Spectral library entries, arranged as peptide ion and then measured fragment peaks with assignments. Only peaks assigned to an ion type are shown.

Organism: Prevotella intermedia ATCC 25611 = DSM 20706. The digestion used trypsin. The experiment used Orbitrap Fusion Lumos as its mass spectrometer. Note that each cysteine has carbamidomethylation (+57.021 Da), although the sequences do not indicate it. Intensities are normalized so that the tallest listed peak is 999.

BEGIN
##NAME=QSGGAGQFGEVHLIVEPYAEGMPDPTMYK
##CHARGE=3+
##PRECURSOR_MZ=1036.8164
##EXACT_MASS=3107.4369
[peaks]
110.071 ... 267 <imm H>
120.080 ... 172 <imm F>
129.102 ... 112 <y_1-H2O>
136.075 ... 223 <imm Y>
147.112 ... 115 <y_1>
181.097 ... 88 <internal PT-H2O>
188.102 ... 88 <a_2>
199.107 ... 76 <internal PT>
213.087 ... 74 <internal PD>
216.098 ... 80 <b_2>
233.128 ... 199 <internal PY-CO>
251.149 ... 71 <internal HL>
258.108 ... 88 <internal AEG>
261.123 ... 162 <internal PY>
273.119 ... 65 <b_3>
310.176 ... 163 <y_2>
312.135 ... 75 <internal PTM-H2O>
313.114 ... 257 <b_4-NH3>
330.145 ... 87 <internal PTM>
332.160 ... 115 <internal PYA>
384.151 ... 180 <b_5-NH3>
411.188 ... 96 <internal PDPT>
423.197 ... 66 <internal GEVH>
441.173 ... 94 <b_6-NH3>
441.216 ... 104 <y_3>
458.199 ... 68 <b_6>
461.203 ... 75 <internal EPYA>
542.227 ... 82 <internal PDPTM>
569.256 ... 273 <b_12-H2O^2>
621.305 ... 67 <y_5-H2O>
625.798 ... 173 <b_13-H2O^2>
639.316 ... 999 <y_5>
716.299 ... 77 <b_8-NH3>
851.395 ... 585 <y_7>
901.383 ... 103 <b_10-H2O>
982.434 ... 81 <y_8>
1000.447 ... 211 <b_11-H2O>
1039.455 ... 223 <y_9>
1138.495 ... 126 <b_12-NH3>
1168.500 ... 100 <y_10>
1239.536 ... 147 <y_11>
1250.586 ... 70 <b_13-H2O>
1251.575 ... 134 <b_13-NH3>
1364.661 ... 135 <b_14-NH3>
1402.603 ... 67 <y_12>
1463.726 ... 72 <b_15-NH3>
1499.653 ... 190 <y_13>
1592.767 ... 139 <b_16-NH3>
END
Probability: 0.99